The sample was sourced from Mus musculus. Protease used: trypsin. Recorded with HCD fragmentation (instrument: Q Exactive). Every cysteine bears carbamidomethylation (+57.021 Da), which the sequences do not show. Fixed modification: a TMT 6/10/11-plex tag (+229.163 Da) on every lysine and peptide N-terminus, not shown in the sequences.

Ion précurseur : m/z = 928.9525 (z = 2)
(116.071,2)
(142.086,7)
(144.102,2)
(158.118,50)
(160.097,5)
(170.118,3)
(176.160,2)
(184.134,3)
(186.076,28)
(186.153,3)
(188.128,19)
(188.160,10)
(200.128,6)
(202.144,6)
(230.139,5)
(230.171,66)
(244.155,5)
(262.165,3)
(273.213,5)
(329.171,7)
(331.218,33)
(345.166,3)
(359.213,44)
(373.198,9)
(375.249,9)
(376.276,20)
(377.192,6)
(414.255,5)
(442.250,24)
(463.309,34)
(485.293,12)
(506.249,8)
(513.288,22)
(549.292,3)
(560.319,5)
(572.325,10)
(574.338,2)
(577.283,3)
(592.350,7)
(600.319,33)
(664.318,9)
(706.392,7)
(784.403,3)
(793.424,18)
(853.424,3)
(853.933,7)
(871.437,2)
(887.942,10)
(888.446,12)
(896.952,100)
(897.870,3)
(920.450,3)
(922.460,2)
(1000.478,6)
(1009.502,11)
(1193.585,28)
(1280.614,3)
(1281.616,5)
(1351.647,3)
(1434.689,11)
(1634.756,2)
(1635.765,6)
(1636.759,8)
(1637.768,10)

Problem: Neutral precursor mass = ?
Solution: 1855.890 Da [(m/z − 1.00728) × 2].

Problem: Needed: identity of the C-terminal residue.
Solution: K = lysine.

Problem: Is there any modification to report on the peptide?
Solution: Yes - oxidation on M2.

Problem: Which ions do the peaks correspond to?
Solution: 376.28 y1; 463.31 y2; 592.35 y3; 706.39 y4; 793.42 y5; 922.46 y6; 1009.50 y7; 1193.59 y9; 1280.61 y10; 1351.65 y11; 359.21 b1; 506.25 b2; 577.28 b3; 664.32 b4; 574.34 y3-H2O; 1434.69 y12-CH4SO; 442.25 b2-CH4SO; 513.29 b3-CH4SO; 600.32 b4-CH4SO; 784.40 b6-CH4SO; 871.44 b7-CH4SO; 1000.48 b8-CH4SO; 331.22 a1; 549.29 a3; 896.95 parent-CH4SO 2+; 230.17 intact tag

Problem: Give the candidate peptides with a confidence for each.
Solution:
1) EM[+15.9949]ASPSSESNESK: 99%